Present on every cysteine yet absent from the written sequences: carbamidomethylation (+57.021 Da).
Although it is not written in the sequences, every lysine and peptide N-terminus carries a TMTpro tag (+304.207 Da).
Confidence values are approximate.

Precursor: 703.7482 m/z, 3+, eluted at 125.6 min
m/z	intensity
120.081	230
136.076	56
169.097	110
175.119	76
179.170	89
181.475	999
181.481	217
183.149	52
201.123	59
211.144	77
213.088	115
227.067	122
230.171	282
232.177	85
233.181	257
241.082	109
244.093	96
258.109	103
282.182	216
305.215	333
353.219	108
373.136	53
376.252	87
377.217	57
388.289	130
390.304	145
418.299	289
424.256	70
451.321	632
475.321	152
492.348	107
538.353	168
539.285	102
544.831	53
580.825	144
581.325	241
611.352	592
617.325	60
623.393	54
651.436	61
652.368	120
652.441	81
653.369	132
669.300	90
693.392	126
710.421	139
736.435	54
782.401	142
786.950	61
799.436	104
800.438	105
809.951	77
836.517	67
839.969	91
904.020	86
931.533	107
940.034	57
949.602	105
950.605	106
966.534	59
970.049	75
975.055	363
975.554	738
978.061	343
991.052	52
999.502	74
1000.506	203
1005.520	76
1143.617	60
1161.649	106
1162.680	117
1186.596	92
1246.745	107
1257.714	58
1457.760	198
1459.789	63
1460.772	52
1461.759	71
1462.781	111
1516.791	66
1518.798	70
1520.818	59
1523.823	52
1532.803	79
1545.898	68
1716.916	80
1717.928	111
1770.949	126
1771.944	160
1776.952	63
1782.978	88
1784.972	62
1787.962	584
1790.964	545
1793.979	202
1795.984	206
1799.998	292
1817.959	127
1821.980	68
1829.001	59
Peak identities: y1 +K 451.32; y2 +S 538.35; y3 +L 651.44; y5 +GQ 836.52; y6 +L 949.60; b1 +L 418.30; b2 +G 475.32; b3 +W(diox) 693.39; b7++ 580.83; b5-NH3 931.53; b7-NH3 1143.62; a1 390.30; tag ion 305.22; y6 13C 950.61
Sequences that fit:
* LGW(diox)VRPDLGQLSK 40%
Precursor neutral mass: 2108.223 Da

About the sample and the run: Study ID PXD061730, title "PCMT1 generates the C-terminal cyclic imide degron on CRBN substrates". Species in the dataset: Homo sapiens and Mus musculus. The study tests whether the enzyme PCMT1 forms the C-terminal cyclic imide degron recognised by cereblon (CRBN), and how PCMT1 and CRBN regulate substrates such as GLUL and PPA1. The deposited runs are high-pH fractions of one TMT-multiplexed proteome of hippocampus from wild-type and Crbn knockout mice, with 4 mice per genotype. The sample: run type: fraction series; material: hippocampus; tmt channels: wild type and Crbn knockout mice (4 each); fraction: 14. Proteins were proteolysed with trypsin. Data were collected with HCD fragmentation on Orbitrap Eclipse.